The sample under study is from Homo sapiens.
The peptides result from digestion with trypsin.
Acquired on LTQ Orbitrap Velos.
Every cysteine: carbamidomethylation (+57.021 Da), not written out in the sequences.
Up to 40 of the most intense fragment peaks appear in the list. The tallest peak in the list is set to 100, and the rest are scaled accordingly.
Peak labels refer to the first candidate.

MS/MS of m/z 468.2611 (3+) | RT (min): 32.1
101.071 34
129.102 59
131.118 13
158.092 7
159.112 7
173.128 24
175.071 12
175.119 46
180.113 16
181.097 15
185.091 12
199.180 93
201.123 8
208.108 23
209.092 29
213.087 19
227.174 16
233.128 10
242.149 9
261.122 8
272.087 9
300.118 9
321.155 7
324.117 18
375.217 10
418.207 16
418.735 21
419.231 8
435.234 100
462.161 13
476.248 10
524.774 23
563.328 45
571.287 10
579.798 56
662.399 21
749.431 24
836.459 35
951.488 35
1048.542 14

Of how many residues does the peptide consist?
12 residues in total.

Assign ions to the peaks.
175.119: y1 +R
435.234: y3 +PY
563.328: y4 +K
662.399: y5 +V
749.431: y6 +S
375.217: y6²⁺
836.459: y7 +S
418.735: y7²⁺
951.488: y8 +D
476.248: y8²⁺
1048.542: y9 +P
524.774: y9²⁺
227.174: b2 +LI
158.092: y1-NH3
321.155: y2-NH3
418.207: y3-NH3
579.798: y10-H2O²⁺
199.180: a2
175.071: internal SS
185.091: internal PD-CO
213.087: internal PD
233.128: internal PY-CO
242.149: internal IQ
261.122: internal PY
300.118: internal PDS
101.071: immonium Q

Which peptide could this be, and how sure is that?
LIQPDSSVKPYR [very high, 99%]

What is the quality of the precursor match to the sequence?
-0.1 ppm, based on a calculated m/z of 468.2611.

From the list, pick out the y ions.
y1, y3, y4, y5, y6, y7, y8 and y9.

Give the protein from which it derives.
Fibrinogen beta chain (FGB, P02675), residues 256 to 267.

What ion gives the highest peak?
The peak at m/z 435.234 belongs to y3, i.e. the last 3 residues (PYR), charge 1+.